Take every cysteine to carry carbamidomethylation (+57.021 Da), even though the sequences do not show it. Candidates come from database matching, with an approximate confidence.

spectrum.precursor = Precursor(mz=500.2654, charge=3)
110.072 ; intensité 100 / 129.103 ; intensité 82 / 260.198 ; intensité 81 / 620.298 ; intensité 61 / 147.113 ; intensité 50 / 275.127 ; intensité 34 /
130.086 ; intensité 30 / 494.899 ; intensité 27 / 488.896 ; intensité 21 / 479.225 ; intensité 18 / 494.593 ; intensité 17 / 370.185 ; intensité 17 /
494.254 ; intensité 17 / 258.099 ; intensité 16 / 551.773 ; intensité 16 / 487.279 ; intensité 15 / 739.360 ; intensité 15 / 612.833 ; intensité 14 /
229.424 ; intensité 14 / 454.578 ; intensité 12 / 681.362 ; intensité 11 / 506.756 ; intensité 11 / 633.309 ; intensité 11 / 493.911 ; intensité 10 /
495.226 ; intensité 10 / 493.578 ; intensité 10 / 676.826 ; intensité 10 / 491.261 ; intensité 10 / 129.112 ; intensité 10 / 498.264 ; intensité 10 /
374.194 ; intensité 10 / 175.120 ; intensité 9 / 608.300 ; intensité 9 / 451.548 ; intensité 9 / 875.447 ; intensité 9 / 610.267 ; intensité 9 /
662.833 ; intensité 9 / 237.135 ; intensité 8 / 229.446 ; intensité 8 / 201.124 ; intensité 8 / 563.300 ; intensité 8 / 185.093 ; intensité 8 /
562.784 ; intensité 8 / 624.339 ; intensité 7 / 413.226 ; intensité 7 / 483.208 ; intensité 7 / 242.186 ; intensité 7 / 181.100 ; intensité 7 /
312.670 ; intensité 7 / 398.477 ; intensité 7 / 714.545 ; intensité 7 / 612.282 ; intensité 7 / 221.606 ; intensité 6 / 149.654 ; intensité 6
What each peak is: y1 +K at 147.113, y2 +L at 260.198, y7 at 875.447, y8++ +H at 506.756, y9++ +L at 563.300, y10++ +V at 612.833, y11++ +H at 681.362, y11+++ at 454.578, b2 +HH at 275.127, b3 +V at 374.194, b4 +L at 487.279, b5 +H at 624.339, b5++ at 312.670, b6 +D at 739.360, b6++ at 370.185, b8++ +QK at 498.264, b9++ +E at 562.784, b10++ +D at 620.298, y1-H2O at 129.103, y1-NH3 at 130.086, y2-H2O at 242.186, precursor-H2O+++ at 494.254, precursor-NH3+++ at 494.593, internal HV at 237.135, Imm-H at 110.072
Call: HHVLHDQKEDLK
Certainty: 99%
Modifications: none
Bond coverage: 10 of 11
Protein's organism: Pristionchus pacificus
Order not fixed by the main ion series: Q7-K8

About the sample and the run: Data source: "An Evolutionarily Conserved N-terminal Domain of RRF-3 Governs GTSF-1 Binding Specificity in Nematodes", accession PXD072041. Species in the dataset: Caenorhabditis briggsae and Pristionchus pacificus. Conditions of this sample: material: whole animals (gravid adults); genotype: wild type; treatment: IgG control (rabbit IgG); time: adult; extract: immunoprecipitation. Enzyme: trypsin. The instrument was Q Exactive Plus, and the fragmentation method was HCD.